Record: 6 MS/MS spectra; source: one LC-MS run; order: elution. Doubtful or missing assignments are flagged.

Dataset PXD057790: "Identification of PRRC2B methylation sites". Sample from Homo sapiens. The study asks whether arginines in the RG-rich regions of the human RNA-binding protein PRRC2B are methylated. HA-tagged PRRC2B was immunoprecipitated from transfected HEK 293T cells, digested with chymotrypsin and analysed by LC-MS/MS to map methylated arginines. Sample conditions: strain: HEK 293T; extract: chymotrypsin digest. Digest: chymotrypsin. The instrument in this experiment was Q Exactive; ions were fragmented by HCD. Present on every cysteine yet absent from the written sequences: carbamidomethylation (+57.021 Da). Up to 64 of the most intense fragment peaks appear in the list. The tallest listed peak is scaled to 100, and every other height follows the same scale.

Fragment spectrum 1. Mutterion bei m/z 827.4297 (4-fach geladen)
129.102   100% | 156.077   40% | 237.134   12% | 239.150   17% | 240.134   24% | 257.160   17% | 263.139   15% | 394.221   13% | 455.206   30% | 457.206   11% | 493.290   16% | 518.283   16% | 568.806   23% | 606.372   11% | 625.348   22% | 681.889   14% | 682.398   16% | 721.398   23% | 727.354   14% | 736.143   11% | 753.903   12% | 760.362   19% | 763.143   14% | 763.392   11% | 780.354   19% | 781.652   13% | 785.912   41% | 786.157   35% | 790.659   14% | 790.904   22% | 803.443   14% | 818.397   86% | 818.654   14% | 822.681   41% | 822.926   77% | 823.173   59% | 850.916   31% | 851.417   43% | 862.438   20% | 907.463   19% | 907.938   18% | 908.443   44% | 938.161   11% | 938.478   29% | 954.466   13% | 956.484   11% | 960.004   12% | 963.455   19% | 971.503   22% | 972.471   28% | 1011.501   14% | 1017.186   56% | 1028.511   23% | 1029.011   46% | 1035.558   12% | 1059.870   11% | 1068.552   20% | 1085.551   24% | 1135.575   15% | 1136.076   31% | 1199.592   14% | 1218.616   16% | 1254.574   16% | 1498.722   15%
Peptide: KQHVIDGEKTIIQNPTDQQKKDHEKAEF isolated at M+2 (very likely)
Monoisotopic mass: 3303.6848 Da; Residues the ladder does not order: K1-Q2, G7-E8, P15-D22, H23-F28
Peak annotations: 239.150 [b2-H2O] | 240.134 [b2-NH3] | 257.160 [b2] | 394.221 [b3] | 493.290 [b4] | 518.283 [b9²⁺] | 568.806 [b10²⁺] | 606.372 [b5] | 625.348 [b11²⁺] | 681.889 [b12²⁺] | 721.398 [b6] | 760.362 [y6] | 850.916 [y14²⁺] | 851.417 [y14²⁺+i] | 907.463 [b8] | 907.938 [y15²⁺] | 908.443 [y15²⁺+i] | 963.455 [y16-NH3²⁺] | 1028.511 [y17²⁺] | 1029.011 [y17²⁺+i] | 1035.558 [b9] | 1135.575 [y19²⁺] | 1136.076 [y19²⁺+i]

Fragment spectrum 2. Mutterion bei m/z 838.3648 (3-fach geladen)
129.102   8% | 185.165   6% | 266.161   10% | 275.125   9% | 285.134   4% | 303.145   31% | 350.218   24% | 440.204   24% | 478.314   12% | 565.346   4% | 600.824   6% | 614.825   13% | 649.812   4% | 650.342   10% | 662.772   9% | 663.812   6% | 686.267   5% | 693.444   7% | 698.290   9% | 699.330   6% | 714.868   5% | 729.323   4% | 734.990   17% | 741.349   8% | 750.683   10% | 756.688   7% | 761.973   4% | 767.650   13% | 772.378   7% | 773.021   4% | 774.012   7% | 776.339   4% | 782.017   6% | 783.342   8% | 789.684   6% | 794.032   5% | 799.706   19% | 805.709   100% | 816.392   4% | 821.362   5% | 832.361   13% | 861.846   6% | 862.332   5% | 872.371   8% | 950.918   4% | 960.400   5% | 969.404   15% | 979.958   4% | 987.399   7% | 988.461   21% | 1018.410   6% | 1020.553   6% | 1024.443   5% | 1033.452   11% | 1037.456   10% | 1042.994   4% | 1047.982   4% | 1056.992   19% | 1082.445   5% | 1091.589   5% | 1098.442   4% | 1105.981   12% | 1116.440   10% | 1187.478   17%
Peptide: VLHKSKS[Phospho]EEAHAEDSVMDHHF (very likely)
Monoisotopic mass: 2512.0842 Da; Residues the ladder does not order: V1-L2, S7-E9, S15-V16, M17-D18, H20-F21
Peak annotations: 185.165 [a2] | 266.161 [internal HK] | 275.125 [internal HH] | 285.134 [y2-H2O] | 303.145 [y2] | 350.218 [b3] | 440.204 [y3] | 478.314 [b4] | 565.346 [b5] | 614.825 [b11-H3PO4²⁺] | 650.342 [b12-H3PO4²⁺] | 662.772 [y11²⁺] | 663.812 [b11²⁺] | 686.267 [y5] | 693.444 [b6] | 698.290 [y12²⁺] | 699.330 [b12²⁺] | 714.868 [b13-H3PO4²⁺] | 767.650 [y19³⁺] | 772.378 [b14-H3PO4²⁺] | 805.709 [parent-H3PO4³⁺] | 821.362 [b14²⁺] | 832.361 [parent-H2O³⁺] | 861.846 [y15-H3PO4²⁺] | 872.371 [y7] | 987.399 [y8] | 988.461 [b18-H3PO4²⁺] | 1020.553 [b9-H3PO4] | 1033.452 [y18-H3PO4²⁺] | 1037.456 [b18²⁺] | 1056.992 [b19-H3PO4²⁺] | 1082.445 [y18²⁺] | 1091.589 [b10-H3PO4] | 1105.981 [b19²⁺] | 1116.440 [y9] | 1187.478 [y10]

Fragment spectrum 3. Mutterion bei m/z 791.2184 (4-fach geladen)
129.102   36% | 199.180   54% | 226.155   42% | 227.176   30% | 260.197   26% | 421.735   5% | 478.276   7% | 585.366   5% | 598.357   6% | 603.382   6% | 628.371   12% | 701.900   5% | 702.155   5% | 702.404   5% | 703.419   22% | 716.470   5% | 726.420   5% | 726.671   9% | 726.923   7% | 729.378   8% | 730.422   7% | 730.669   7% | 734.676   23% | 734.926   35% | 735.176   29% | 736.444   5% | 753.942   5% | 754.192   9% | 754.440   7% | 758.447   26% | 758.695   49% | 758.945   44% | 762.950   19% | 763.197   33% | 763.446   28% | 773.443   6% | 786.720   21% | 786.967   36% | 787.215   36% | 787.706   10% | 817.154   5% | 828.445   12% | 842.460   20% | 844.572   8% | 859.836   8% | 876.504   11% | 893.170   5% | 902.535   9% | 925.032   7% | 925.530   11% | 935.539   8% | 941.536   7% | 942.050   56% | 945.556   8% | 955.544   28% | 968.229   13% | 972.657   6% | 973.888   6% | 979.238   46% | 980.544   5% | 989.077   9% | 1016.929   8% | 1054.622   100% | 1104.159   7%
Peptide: ILTEKEQIVPKPEEEVAQKKKISQKKL (near certain)
Monoisotopic mass: 3160.8435 Da; Peptide ends: one end was not made by the enzyme; Residues the ladder does not order: E6-Q7, P10-K11, P12-K19, S23-Q24, K26-L27
Peak annotations: 199.180 [a2] | 226.155 [internal PK] | 227.176 [b2] | 260.197 [y2] | 421.735 [b7²⁺] | 478.276 [b8²⁺] | 585.366 [b5] | 603.382 [y5] | 628.371 [y16³⁺] | 703.419 [y18³⁺] | 716.470 [y6] | 734.676 [y25⁴⁺] | 734.926 [y25⁴⁺+i] | 735.176 [y25⁴⁺+2i] | 736.444 [y19³⁺] | 762.950 [y26⁴⁺] | 763.197 [y26⁴⁺+i] | 763.446 [y26⁴⁺+2i] | 773.443 [b20³⁺] | 786.720 [parent-H2O⁴⁺] | 786.967 [parent-NH3⁴⁺] | 787.215 [parent-NH3⁴⁺+i] | 842.460 [b7] | 844.572 [y7] | 859.836 [y22³⁺] | 902.535 [y23³⁺] | 925.530 [b24³⁺] | 942.050 [y16²⁺] | 945.556 [y24³⁺] | 955.544 [b8] | 968.229 [b25³⁺] | 972.657 [y8] | 979.238 [y25³⁺] | 1016.929 [y26³⁺] | 1054.622 [b9] | 1104.159 [y19²⁺]

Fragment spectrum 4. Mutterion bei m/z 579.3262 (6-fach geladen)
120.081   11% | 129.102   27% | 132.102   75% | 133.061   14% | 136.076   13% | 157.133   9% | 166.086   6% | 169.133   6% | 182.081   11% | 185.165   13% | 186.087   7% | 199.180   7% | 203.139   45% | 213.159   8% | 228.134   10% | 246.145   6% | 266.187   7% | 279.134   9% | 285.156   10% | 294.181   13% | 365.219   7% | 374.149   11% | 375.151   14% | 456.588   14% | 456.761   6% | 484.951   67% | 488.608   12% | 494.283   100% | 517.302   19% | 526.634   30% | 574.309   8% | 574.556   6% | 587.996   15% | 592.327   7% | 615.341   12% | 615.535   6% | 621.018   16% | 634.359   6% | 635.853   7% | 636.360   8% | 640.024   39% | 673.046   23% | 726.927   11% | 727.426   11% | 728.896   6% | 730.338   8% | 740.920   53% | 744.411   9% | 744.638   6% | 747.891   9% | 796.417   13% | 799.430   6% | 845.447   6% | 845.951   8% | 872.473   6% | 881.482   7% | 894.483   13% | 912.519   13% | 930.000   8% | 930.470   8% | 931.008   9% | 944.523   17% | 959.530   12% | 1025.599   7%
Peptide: RKESQKDRKNPLPPSVGVVDKKEETQPPVAL isolated at M+1 (very likely)
Monoisotopic mass: 3468.9053 Da; Residues the ladder does not order: R1-N10, P14-S15, V19-D20, K21-V29
Peak annotations: 132.102 [y1] | 203.139 [y2] | 294.181 [internal PPV] | 365.219 [internal PPVA] | 456.588 [b11³⁺] | 494.283 [b12³⁺] | 526.634 [b13³⁺] | 587.996 [b15³⁺] | 621.018 [b16³⁺] | 635.853 [b10²⁺] | 636.360 [b10²⁺+i] | 640.024 [b17³⁺] | 673.046 [b18³⁺] | 740.920 [b12²⁺] | 744.411 [b20³⁺] | 881.482 [b15²⁺] | 959.530 [b17²⁺]

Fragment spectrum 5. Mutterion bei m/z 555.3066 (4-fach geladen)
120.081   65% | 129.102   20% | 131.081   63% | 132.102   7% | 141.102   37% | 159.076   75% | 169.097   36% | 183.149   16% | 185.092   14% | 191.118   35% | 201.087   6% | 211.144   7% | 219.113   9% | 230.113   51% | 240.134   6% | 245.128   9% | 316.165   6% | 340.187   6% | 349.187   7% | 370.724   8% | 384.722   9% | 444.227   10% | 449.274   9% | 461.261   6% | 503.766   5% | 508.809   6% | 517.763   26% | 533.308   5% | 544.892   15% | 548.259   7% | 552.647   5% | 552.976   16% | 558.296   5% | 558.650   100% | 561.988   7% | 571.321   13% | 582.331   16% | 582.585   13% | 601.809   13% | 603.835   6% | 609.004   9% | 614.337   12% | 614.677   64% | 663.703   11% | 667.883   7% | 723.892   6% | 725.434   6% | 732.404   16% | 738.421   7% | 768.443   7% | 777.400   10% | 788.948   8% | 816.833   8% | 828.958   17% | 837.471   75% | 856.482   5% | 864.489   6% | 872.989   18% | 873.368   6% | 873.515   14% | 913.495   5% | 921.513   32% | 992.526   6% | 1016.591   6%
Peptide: no reliable match

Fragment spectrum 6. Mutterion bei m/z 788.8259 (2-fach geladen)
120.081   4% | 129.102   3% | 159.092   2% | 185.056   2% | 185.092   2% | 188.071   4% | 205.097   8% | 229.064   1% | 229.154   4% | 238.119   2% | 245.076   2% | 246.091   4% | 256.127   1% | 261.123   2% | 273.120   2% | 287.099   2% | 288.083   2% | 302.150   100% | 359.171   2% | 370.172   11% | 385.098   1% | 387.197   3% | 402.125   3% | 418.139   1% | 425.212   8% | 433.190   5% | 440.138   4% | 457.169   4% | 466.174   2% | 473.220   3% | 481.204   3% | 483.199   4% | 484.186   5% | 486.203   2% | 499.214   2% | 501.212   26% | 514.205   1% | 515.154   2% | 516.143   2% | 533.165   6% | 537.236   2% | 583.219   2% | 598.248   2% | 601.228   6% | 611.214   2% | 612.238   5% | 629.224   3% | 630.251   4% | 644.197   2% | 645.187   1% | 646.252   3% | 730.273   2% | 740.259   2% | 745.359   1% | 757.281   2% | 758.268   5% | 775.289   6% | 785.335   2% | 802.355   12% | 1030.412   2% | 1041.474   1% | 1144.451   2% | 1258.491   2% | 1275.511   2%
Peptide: N[Deamidated]GDNMLEPSANMPW (toss-up); or NGDN[Deamidated]MLEPSANMPW (long shot)
The doubt is over which residue is modified.
Peak annotations (top candidate): 159.092 [imm. W] | 185.092 [internal PS] | 205.097 [y1] | 238.119 [internal PSA-H2O] | 246.091 [internal NM] | 256.127 [internal PSA] | 273.120 [internal SAN] | 287.099 [internal GDN] | 288.083 [b3] | 302.150 [y2] | 359.171 [internal NML] | 370.172 [internal PSAN] | 385.098 [b4-NH3] | 402.125 [b4] | 418.139 [internal GDNM] | 433.190 [y3] | 501.212 [internal PSANM] | 515.154 [b5-H2O] | 516.143 [b5-NH3] | 533.165 [b5] | 629.224 [b6-NH3] | 646.252 [b6] | 757.281 [b7-H2O] | 758.268 [b7-NH3] | 775.289 [b7] | 785.335 [y7-NH3] | 802.355 [y7] | 1030.412 [b10] | 1144.451 [b11]